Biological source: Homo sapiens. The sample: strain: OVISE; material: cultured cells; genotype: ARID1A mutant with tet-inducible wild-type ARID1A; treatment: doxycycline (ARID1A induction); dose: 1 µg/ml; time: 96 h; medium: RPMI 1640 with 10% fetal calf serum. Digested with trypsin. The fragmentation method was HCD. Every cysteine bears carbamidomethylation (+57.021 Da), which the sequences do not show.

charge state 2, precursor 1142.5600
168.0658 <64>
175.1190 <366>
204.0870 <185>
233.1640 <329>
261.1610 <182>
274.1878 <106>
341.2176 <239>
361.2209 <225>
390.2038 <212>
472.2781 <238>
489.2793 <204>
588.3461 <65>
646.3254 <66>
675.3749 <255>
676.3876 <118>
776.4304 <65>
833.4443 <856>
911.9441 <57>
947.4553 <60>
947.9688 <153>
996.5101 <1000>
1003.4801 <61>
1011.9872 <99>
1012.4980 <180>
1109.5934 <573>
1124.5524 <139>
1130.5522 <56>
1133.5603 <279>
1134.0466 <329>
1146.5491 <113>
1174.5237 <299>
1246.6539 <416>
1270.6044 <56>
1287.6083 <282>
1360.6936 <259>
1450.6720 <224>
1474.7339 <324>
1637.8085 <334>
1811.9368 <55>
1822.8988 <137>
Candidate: FIEAGQYNNHLYGTSVQSVR with an M+1 precursor
Chance of being right: 90%
PTMs: none; Chemical formula: C101H151N29O32; Calculated mass: 2282.1080 Da; Taxon: Homo sapiens; Neutral mass: 2283.105 Da (M+1 peak); Residues whose order the peaks leave open: F1-I2, G5-Q6
Annotation: 175.1190 y1, 233.1640 a2, 261.1610 b2, 274.1878 y2, 361.2209 y3, 390.2038 b3, 489.2793 y4, 588.3461 y5, 646.3254 b6, 675.3749 y6, 776.4304 y7, 833.4443 y8, 911.9441 y16^2, 947.4553 y17^2, 996.5101 y9, 1003.4801 y18-17^2, 1011.9872 y18^2, 1109.5934 y10, 1133.5603 parent-17^2, 1174.5237 b10, 1246.6539 y11, 1270.6044 b11-17, 1287.6083 b11, 1360.6936 y12, 1450.6720 b12, 1474.7339 y13, 1637.8085 y14, 1822.8988 y16